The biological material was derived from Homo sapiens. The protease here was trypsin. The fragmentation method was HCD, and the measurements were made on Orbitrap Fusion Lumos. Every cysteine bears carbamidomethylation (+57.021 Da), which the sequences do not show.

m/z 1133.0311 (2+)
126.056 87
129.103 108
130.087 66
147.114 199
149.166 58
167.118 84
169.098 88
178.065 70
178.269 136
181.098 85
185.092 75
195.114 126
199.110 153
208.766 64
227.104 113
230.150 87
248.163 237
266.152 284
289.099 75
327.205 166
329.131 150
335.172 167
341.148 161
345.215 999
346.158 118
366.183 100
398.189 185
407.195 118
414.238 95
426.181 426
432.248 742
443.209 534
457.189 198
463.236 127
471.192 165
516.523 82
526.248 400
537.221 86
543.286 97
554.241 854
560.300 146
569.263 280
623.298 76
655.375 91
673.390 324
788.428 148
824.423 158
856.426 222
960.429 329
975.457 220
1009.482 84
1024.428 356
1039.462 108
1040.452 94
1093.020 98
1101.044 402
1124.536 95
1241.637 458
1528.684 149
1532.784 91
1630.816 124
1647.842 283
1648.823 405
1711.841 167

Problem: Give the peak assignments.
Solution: y(1)-18 = 129.103; y(1)-17 = 130.087; y(1) = 147.114; a(2) = 167.118; internal PA = 169.098; internal PT-18 = 181.098; internal SP = 185.092; b(2) = 195.114; internal PT = 199.110; internal EP = 227.104; y(2)-18 = 230.150; y(2) = 248.163; b(3) = 266.152; internal CQ = 289.099; y(3)-18 = 327.205; internal PAC = 329.131; internal PEN = 341.148; y(3) = 345.215; a(4) = 398.189; y(4)-18 = 414.238; b(4) = 426.181; y(4) = 432.248; internal PACQ = 457.189; internal PPM(ox)E = 471.192; a(5) = 526.248; b(5)-17 = 537.221; y(5)-17 = 543.286; b(5) = 554.241; y(5) = 560.300; internal PENLD = 569.263; y(6)-18 = 655.375; y(6) = 673.390; y(7) = 788.428; y(15)-64^2 = 824.423; y(15)^2 = 856.426; b(9)-64 = 960.429; b(9) = 1024.428; p-64^2 = 1101.044; p-17^2 = 1124.536; y(11) = 1241.637; b(14)-64 = 1528.684; y(15)-64 = 1647.842; y(15) = 1711.841

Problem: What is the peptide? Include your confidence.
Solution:
#1 PPACQPPM(ox)EPENLDLQSPTK (high)

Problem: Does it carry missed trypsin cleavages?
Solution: None present.

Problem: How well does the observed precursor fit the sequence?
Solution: The error is +1.0 ppm, given a calculated m/z of 1133.0299.